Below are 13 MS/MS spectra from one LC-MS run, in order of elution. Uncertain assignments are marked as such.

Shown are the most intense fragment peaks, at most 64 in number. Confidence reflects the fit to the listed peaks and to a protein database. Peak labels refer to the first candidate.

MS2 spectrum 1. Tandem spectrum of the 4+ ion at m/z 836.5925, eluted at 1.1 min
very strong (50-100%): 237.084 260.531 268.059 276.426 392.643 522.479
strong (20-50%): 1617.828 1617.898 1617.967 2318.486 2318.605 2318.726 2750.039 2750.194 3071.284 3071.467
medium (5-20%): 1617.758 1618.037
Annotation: none made
Possible sequences: no confident match

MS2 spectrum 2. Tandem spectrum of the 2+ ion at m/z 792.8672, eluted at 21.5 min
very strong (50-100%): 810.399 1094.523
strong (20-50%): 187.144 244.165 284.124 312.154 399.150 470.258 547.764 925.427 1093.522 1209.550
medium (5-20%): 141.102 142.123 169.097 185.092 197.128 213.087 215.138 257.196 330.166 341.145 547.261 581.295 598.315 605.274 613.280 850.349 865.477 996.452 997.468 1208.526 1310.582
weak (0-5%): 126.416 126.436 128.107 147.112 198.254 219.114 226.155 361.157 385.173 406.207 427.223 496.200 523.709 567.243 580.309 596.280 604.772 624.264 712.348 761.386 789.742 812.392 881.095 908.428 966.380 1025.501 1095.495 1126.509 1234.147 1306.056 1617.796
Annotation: none made
Possible sequences: no reliable match

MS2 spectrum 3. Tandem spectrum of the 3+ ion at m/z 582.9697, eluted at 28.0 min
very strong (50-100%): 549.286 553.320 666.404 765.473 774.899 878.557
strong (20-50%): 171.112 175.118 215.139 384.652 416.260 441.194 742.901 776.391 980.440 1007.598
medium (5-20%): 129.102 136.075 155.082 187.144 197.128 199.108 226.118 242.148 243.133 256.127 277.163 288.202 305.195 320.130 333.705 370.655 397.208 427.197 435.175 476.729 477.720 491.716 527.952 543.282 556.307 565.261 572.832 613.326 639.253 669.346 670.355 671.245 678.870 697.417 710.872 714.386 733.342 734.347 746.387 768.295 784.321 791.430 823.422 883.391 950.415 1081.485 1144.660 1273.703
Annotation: none made
Possible sequences: no confident match

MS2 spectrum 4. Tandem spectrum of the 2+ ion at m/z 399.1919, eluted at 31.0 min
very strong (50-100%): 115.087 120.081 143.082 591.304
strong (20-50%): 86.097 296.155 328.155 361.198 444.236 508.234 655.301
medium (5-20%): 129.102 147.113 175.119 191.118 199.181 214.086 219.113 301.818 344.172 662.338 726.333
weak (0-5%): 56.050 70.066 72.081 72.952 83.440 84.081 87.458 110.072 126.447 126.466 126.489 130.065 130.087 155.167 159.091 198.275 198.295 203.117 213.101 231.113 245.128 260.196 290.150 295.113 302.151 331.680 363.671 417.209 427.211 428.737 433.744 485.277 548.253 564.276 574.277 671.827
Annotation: none made
Possible sequences: no reliable match

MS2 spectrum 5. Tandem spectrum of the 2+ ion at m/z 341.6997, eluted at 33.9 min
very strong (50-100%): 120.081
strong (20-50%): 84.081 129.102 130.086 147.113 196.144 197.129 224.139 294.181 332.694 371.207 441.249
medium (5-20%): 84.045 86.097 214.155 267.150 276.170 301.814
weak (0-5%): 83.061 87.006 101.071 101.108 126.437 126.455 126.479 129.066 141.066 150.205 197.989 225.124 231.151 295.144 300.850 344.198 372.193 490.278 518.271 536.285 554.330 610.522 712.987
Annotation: none made
Possible sequences: none found

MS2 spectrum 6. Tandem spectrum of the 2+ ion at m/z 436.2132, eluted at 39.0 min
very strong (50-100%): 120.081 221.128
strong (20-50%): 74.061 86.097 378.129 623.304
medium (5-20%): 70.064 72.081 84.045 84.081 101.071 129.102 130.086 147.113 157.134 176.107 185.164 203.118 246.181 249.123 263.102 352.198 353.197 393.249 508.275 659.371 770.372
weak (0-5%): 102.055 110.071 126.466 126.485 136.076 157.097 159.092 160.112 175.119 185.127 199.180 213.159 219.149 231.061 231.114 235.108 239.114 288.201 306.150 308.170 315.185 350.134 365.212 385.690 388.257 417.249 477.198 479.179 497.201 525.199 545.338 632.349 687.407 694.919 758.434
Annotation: none made
Possible sequences: no peptide assigned

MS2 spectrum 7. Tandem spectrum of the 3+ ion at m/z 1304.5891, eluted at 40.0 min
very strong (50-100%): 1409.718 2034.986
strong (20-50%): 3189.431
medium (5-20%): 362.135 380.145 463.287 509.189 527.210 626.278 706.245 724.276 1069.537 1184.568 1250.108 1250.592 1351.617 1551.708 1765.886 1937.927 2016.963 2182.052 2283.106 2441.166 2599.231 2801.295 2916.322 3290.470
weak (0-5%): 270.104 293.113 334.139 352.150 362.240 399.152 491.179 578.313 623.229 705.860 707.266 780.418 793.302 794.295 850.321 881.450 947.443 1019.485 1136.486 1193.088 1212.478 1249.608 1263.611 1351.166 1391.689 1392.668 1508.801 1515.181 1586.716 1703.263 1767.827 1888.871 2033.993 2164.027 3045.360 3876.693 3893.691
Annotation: none made
Possible sequences: not identified

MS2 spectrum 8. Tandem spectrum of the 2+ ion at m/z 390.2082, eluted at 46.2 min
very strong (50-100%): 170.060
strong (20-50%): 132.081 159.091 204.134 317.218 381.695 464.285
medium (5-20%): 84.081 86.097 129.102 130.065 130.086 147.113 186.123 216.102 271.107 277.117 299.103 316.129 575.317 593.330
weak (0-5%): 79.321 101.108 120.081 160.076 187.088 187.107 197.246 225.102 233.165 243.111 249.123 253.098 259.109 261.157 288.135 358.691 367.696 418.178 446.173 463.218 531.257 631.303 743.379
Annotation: none made
Possible sequences: not identified

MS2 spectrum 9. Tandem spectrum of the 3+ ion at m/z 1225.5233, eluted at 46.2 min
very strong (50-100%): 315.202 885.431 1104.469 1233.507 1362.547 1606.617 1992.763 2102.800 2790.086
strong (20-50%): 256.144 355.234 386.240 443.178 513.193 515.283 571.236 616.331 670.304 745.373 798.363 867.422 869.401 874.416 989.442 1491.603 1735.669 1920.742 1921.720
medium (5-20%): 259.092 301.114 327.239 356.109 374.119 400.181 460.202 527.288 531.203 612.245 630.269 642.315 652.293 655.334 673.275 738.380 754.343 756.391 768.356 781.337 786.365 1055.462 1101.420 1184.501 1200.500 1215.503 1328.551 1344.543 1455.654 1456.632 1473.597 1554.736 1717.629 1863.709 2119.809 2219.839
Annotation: none made
Possible sequences: unknown
Several fragments fit a peptide of similar m/z: AAIVNGQTEPTEDQVQAGEEDEEEDDEETEAAPK, 3+, precursor 1225.19. Ions: y3 315.202, b4 355.234, y4 386.240, y5 515.283, y6 616.331, y7 745.373, y8 874.416, y9 989.442, y10 1104.469, y11 1233.507, y12 1362.547, y13 1491.603, y14 1606.617, y15 1735.669, y17 1921.720, y18 1992.763

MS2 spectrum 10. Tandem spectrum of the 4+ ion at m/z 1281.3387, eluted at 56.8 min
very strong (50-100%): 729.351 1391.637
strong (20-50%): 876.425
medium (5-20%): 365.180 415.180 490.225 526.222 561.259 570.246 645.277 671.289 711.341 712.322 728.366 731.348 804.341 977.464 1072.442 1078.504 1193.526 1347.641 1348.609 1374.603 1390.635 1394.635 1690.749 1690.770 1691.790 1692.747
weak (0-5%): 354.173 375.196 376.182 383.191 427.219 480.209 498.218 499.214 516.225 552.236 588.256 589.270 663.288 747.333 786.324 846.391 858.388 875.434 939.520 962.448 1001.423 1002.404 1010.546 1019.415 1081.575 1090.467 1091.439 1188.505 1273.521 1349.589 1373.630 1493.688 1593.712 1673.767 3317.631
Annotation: none made
Possible sequences: no reliable match

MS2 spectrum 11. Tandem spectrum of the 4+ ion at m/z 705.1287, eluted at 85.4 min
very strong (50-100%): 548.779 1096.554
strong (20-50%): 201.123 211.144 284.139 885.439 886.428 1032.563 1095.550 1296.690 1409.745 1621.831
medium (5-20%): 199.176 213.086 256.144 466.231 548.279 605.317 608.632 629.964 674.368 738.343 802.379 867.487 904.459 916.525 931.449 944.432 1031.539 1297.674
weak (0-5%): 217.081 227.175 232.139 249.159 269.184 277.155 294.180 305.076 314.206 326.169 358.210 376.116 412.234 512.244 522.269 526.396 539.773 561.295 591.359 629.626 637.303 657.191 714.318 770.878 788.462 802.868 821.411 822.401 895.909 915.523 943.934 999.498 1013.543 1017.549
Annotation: none made
Possible sequences: unidentified

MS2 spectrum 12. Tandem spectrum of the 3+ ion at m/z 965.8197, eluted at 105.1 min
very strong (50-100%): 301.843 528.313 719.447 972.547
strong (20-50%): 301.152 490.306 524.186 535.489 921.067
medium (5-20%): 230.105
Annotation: none made
Possible sequences: unidentified

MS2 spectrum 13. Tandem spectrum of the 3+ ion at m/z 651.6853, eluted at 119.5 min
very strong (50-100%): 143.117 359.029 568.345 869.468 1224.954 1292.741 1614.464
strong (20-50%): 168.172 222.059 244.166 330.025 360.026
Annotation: none made
Possible sequences: unknown

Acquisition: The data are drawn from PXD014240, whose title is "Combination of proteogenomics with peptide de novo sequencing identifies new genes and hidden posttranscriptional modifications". The sample was prepared from Sordaria macrospora. The sample: strain: R19027 (wild type); genotype: wild type; genome: PRJNA391581; material: mycelium; time: 7 days; medium: BMM liquid medium; method: trypsin digestion, pH 8. Protein digestion was performed with trypsin.